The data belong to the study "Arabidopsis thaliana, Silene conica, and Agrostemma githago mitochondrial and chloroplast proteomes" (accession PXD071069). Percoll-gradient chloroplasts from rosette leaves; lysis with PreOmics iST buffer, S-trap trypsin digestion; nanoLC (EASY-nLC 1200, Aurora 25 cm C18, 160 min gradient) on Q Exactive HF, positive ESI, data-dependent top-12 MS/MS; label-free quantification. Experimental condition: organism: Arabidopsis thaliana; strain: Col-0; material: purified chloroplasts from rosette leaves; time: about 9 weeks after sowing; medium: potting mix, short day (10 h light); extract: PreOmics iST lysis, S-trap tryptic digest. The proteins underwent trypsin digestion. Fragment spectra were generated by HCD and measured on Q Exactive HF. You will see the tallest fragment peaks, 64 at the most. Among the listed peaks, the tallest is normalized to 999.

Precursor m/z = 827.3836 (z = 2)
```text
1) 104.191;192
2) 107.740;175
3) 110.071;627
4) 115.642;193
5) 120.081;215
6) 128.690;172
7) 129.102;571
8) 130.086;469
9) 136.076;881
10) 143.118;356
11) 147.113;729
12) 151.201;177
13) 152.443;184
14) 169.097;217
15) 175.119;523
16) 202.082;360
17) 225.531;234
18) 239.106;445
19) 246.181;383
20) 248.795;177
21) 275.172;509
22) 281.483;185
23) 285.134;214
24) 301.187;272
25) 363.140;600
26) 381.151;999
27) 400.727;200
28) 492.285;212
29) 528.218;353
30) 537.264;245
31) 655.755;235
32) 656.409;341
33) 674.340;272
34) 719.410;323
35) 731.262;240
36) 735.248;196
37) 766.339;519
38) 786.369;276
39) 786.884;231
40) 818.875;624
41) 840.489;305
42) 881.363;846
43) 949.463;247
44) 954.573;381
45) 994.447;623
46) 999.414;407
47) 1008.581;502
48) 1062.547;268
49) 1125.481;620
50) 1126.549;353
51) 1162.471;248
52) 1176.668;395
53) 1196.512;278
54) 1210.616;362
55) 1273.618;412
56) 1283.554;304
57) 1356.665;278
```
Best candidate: ENHFLDDGAYM(+15.99)VVK, probability 90%
Molecular formula: C73H108N18O24S; Calculated monoisotopic mass: 1652.7505 Da; Mass error: +1.3 ppm; Share of listed intensity explained: 42%; Backbone bonds with an ion: 6 of 13; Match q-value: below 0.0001; Observed mass: 1652.753 Da; Stretches of unproven order: E1-H3, L5-A9, M11-V12
Peak assignments: 381.151 b3; 136.076 imm. Y; 147.113 y1; 110.071 imm. H; 818.875 parent-17(2+); 363.140 b3-18; 129.102 y1-18; 130.086 y1-17; 1273.618 y11; 999.414 b9; 246.181 y2; 528.218 b4; 1126.549 y10; 719.410 y7-64; 1062.547 y10-64; 1162.471 b10; 949.463 y9-64; 120.081 imm. F; 492.285 y4